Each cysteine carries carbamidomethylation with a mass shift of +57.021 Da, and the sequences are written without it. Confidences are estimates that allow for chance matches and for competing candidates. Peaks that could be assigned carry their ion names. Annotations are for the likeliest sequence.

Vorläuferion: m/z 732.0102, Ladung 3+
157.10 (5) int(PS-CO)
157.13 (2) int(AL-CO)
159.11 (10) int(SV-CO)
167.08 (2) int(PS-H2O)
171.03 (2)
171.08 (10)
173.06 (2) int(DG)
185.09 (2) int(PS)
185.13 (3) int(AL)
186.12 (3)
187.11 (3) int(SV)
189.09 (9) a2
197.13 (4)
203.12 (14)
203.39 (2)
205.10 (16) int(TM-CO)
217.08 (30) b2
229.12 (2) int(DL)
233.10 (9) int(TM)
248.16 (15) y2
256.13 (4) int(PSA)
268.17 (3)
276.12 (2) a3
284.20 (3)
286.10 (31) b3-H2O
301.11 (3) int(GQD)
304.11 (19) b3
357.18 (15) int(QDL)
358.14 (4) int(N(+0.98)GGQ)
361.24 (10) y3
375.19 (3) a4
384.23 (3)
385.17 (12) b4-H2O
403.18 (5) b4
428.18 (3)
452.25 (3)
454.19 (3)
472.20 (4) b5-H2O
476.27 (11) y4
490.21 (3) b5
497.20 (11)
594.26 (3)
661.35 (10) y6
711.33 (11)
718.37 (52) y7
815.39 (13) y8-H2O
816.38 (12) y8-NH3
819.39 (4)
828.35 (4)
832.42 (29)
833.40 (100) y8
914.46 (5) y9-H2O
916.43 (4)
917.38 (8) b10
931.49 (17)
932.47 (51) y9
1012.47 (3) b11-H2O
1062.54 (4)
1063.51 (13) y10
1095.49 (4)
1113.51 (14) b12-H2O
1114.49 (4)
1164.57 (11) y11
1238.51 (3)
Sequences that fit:
#1 TDSVSDGPSALTMVN(+0.98)GGQDLTK, 98%
Theoretical neutral mass: 2193.0107 Da; Error: -0.9 ppm; Matched intensity: 78%; Cleavages seen: 14 of 21; Protein: Flagellin (AA973_03590, A0A1A9HAX2); Location: 311-332; Residues whose order the peaks leave open: T1-D2, D6-A10, G17-Q18, T21-K22

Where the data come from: Experimental condition: organism: Helicobacter pylori. The protein sample was treated with trypsin for digestion.